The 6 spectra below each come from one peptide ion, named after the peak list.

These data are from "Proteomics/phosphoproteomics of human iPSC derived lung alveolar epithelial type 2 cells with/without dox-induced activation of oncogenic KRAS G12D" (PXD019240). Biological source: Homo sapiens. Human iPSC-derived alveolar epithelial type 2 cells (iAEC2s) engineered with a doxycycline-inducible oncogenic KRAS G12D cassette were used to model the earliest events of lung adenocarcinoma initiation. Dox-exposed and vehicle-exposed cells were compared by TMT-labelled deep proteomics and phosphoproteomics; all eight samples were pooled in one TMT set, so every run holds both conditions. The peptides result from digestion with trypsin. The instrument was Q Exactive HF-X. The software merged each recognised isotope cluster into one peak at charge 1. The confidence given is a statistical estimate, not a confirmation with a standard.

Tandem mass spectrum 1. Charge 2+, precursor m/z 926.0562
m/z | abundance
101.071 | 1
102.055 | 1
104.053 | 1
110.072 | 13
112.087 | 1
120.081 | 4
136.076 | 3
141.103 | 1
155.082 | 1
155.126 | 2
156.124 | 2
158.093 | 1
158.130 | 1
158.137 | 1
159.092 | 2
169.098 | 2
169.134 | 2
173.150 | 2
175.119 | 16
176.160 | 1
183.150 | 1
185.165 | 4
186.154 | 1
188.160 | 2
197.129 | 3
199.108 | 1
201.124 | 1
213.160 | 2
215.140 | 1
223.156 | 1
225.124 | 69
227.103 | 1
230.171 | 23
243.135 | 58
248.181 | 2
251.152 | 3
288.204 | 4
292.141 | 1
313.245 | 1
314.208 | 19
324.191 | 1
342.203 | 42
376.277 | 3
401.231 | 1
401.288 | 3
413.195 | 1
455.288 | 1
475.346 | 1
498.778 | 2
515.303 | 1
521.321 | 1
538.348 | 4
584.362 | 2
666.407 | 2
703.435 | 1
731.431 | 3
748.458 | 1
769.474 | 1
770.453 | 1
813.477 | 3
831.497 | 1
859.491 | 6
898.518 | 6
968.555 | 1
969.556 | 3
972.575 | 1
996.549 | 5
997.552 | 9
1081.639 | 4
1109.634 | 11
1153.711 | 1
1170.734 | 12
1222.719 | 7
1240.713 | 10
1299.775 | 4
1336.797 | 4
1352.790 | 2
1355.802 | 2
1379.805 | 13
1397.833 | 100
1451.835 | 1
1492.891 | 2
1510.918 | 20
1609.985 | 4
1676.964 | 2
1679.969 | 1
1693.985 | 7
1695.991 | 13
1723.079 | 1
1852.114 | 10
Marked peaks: [(175.119, "y1"), (288.204, "y2"), (401.288, "y3"), (538.348, "y4"), (666.407, "y5"), (813.477, "y6"), (1170.734, "y7"), (1299.775, "y8"), (243.135, "b2"), (342.203, "b3"), (455.288, "b4"), (158.093, "y1-17"), (521.321, "y4-17"), (1153.711, "y7-17"), (1379.805, "y9-17"), (1492.891, "y10-17"), (225.124, "b2-18"), (324.191, "b3-18"), (102.055, "a1"), (215.140, "a2"), (314.208, "a3"), (185.165, "int(LV-28)"), (199.108, "int(PE-28)"), (213.160, "int(LV)"), (223.156, "int(HI-28)"), (227.103, "int(PE)"), (251.152, "int(HI)"), (413.195, "int(FQH)"), (584.362, "int(PEK(tmt))"), (731.431, "int(PEK(tmt)F)"), (770.453, "int(K(tmt)FQH)"), (859.491, "int(PEK(tmt)FQ)"), (996.549, "int(PEK(tmt)FQH)"), (101.071, "imm Q"), (110.072, "imm H"), (112.087, "imm R-17"), (120.081, "imm F"), (230.171, "intact tag")]
Leading candidate: (ac)-SLVIPEK(tmt)FQHILR 99%
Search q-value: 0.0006; Order not fixed by the main ion series: S1-L2

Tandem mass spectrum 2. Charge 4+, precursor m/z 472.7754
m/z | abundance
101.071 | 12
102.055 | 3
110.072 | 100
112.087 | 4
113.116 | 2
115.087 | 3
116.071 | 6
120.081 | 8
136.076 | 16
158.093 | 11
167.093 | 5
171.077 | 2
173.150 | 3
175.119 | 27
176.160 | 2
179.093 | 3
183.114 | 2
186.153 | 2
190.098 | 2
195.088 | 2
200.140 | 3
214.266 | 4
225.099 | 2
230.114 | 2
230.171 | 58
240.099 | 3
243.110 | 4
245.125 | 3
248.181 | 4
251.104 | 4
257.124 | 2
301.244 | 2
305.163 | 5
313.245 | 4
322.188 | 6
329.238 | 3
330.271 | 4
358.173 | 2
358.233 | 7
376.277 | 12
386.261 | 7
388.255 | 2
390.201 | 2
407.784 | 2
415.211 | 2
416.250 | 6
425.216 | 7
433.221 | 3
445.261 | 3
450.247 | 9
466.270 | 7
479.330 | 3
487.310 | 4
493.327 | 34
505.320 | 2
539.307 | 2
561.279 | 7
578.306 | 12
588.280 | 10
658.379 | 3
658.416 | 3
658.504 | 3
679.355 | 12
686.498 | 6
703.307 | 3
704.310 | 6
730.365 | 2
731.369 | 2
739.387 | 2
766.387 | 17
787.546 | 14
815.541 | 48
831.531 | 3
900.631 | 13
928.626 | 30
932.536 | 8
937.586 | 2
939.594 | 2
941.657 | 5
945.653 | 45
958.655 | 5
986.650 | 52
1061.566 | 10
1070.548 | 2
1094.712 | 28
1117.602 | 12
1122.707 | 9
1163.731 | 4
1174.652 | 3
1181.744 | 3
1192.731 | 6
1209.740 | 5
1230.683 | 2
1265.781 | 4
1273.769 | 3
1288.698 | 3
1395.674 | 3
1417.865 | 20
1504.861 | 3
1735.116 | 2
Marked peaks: [(175.119, "y1"), (322.188, "y2"), (450.247, "y3"), (578.306, "y4"), (679.355, "y5"), (766.387, "y6"), (329.238, "b1"), (686.498, "b2"), (815.541, "b3"), (928.626, "b4"), (493.327, "b5^2+"), (1122.707, "b6"), (1209.740, "b7"), (158.093, "y1-17"), (305.163, "y2-17"), (433.221, "y3-17"), (561.279, "y4-17"), (301.244, "a1"), (658.504, "a2"), (787.546, "a3"), (900.631, "a4"), (1094.712, "a6"), (1181.744, "a7"), (167.093, "int(GH-28)"), (195.088, "int(GH)"), (225.099, "int(HS)"), (230.114, "int(TQ)"), (257.124, "int(QQ)"), (358.173, "int(TQQ)"), (487.310, "int(K(tmt)E)"), (101.071, "imm Q"), (102.055, "imm E"), (110.072, "imm H"), (112.087, "imm R-17"), (120.081, "imm F"), (230.171, "intact tag")]
Leading candidate: (tmt)-VK(tmt)ELGHSTQQFR 99%
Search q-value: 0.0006; Order not fixed by the main ion series: none

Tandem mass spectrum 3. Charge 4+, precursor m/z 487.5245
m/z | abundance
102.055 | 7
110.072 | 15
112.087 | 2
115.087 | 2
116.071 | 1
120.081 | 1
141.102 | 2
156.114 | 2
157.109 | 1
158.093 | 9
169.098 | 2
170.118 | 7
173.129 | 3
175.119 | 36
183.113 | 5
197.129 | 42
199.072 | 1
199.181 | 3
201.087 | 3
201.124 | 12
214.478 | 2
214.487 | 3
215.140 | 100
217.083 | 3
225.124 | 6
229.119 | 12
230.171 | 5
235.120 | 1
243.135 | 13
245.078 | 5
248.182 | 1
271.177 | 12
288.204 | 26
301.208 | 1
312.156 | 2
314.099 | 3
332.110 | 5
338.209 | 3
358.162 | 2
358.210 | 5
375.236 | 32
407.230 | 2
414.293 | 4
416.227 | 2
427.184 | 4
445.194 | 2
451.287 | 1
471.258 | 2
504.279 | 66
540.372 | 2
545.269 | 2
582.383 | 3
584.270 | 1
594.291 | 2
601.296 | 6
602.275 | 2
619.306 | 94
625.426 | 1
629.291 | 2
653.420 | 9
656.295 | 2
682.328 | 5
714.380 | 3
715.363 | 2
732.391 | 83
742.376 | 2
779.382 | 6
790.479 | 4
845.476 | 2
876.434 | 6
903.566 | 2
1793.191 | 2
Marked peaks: [(175.119, "y1"), (416.227, "y4"), (545.269, "y5"), (682.328, "y6"), (779.382, "y7"), (876.434, "y8"), (301.208, "b1"), (414.293, "b2"), (582.383, "b4"), (653.420, "b5"), (790.479, "b6"), (903.566, "b7"), (157.109, "y1-18"), (158.093, "y1-17"), (625.426, "a5"), (102.055, "imm E"), (110.072, "imm H"), (112.087, "imm R-17"), (230.171, "intact tag")]
Leading candidate: (tmt)-ALPAAHIPAPPHEGSPR 90%
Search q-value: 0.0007; Order not fixed by the main ion series: P3-A4, P8-A9, G14-P16

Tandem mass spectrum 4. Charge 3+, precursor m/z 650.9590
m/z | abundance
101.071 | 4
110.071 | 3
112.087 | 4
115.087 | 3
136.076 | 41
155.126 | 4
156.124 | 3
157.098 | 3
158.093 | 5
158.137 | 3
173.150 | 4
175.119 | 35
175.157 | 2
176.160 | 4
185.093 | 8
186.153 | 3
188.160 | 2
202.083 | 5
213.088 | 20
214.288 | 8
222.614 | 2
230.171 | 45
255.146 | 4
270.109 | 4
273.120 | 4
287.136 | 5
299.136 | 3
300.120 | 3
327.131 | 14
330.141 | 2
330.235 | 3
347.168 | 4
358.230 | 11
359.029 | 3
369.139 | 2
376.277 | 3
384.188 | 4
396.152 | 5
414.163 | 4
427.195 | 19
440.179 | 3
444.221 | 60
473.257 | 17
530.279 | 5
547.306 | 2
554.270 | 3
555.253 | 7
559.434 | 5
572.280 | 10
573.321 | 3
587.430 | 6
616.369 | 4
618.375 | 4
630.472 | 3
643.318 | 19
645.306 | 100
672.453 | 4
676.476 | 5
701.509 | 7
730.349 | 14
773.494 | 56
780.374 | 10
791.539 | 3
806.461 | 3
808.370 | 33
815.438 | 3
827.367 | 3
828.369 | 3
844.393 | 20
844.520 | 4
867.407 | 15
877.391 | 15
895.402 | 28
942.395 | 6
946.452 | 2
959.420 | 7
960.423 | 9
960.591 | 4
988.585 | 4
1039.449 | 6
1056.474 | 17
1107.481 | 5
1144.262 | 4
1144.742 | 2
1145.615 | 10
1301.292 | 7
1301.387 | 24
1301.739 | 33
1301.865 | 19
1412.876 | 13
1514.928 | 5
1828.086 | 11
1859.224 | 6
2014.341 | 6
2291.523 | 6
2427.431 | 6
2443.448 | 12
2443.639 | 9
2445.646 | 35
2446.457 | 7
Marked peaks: [(175.119, "y1"), (347.168, "y3"), (444.221, "y4"), (222.614, "y4^2+"), (572.280, "y5"), (643.318, "y6"), (730.349, "y7"), (844.393, "y8"), (959.420, "y9"), (1056.474, "y10"), (358.230, "b1"), (473.257, "b2"), (530.279, "b3"), (645.306, "b4"), (808.370, "b5"), (895.402, "b6"), (1107.481, "b8"), (158.093, "y1-17"), (273.120, "y2-17"), (330.141, "y3-17"), (427.195, "y4-17"), (554.270, "y5-18"), (555.253, "y5-17"), (827.367, "y8-17"), (942.395, "y9-17"), (1039.449, "y10-17"), (877.391, "b6-18"), (330.235, "a1"), (780.374, "a5"), (867.407, "a6"), (157.098, "int(SP-28)"), (185.093, "int(SP)"), (202.083, "int(NS)"), (213.088, "int(PD)"), (270.109, "int(PGD)"), (287.136, "int(SAQ)"), (300.120, "int(SPD)"), (327.131, "int(PDN)"), (384.188, "int(SAQP)"), (414.163, "int(SPDN)"), (101.071, "imm Q"), (112.087, "imm R-17"), (136.076, "imm Y"), (230.171, "intact tag"), (828.369, "y8-17 isotope")]
Leading candidate: (tmt)-QDGDYSPDNSAQPGDR 99%
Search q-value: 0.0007; Order not fixed by the main ion series: G14-D15

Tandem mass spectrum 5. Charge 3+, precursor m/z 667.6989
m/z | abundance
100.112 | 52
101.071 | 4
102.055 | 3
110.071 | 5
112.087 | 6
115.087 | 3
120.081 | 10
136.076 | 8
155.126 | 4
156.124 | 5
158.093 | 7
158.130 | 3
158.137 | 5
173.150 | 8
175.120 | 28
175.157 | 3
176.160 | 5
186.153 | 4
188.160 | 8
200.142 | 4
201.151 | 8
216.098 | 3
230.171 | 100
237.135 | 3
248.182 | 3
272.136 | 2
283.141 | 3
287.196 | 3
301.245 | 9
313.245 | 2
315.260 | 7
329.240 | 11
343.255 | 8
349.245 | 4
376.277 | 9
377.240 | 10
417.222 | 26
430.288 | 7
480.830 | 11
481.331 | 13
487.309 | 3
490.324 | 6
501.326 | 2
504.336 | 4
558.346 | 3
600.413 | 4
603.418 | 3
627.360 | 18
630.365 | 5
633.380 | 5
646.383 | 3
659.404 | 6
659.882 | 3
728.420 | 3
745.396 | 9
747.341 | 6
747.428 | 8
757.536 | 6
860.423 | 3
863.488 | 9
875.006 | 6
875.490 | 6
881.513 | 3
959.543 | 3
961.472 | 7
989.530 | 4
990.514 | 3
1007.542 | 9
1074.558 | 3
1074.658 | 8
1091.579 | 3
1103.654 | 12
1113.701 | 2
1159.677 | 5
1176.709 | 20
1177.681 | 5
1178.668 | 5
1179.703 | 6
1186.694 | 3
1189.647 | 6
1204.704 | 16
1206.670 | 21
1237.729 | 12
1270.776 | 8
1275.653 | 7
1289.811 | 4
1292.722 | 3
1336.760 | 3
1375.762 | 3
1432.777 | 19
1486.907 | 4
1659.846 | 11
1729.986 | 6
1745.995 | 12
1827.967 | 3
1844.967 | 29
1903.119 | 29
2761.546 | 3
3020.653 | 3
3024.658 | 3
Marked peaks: [(175.120, "y1"), (627.360, "y6"), (343.255, "b1"), (430.288, "b2"), (558.346, "b3"), (1007.542, "b7"), (158.093, "y1-17"), (863.488, "y8-17"), (1091.579, "y10-17"), (728.420, "b5-18"), (875.490, "b6-18"), (989.530, "b7-18"), (990.514, "b7-17"), (315.260, "a1"), (101.071, "imm Q"), (112.087, "imm R-17"), (120.081, "imm F"), (230.171, "intact tag")]
Leading candidate: (tmt)-ISQSTFNNPRPGQLGR 90%
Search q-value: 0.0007; Order not fixed by the main ion series: S4-N7, N8-R10, P11-G15

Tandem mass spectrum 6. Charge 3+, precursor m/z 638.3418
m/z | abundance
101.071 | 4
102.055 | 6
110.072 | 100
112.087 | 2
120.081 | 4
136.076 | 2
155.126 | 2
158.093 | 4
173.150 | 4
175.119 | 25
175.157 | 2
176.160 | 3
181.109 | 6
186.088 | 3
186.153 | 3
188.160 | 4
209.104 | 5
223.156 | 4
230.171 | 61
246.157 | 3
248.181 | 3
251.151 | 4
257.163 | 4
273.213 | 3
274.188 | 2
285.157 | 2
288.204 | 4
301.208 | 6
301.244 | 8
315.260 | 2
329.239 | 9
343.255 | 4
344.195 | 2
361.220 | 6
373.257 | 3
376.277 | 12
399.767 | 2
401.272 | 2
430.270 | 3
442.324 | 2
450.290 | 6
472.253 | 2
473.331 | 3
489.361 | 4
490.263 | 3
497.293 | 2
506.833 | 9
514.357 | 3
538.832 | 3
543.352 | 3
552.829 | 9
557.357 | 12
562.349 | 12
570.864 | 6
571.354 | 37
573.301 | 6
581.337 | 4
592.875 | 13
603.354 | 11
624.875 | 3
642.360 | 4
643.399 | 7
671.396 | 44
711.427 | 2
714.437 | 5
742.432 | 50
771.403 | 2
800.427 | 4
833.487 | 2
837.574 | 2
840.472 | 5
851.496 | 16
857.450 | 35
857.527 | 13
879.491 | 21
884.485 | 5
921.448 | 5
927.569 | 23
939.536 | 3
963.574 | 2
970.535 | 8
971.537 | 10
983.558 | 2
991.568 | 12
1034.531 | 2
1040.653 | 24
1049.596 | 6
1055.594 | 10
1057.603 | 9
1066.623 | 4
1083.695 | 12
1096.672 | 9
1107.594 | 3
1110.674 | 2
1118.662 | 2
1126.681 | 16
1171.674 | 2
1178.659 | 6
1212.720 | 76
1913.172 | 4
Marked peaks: [(175.119, "y1"), (274.188, "y2"), (361.220, "y3"), (490.263, "y4"), (921.448, "y8"), (1034.531, "y9"), (301.208, "b1"), (671.396, "b4"), (742.432, "b5"), (879.491, "b6"), (1049.596, "b8"), (158.093, "y1-17"), (257.163, "y2-17"), (344.195, "y3-17"), (472.253, "y4-18"), (573.301, "y5-64"), (800.427, "y7-64"), (857.450, "y8-64"), (970.535, "y9-64"), (1107.594, "y10-64"), (273.213, "a1"), (401.272, "a2"), (514.357, "a3"), (643.399, "a4"), (714.437, "a5"), (851.496, "a6"), (285.157, "int(GQV)"), (101.071, "imm Q"), (102.055, "imm E"), (110.072, "imm H"), (112.087, "imm R-17"), (230.171, "intact tag")]
Leading candidate: (tmt)-AQLEAHLGQVM(ox)ESVR 99%
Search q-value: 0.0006; Order not fixed by the main ion series: Q2-E4, Q9-M11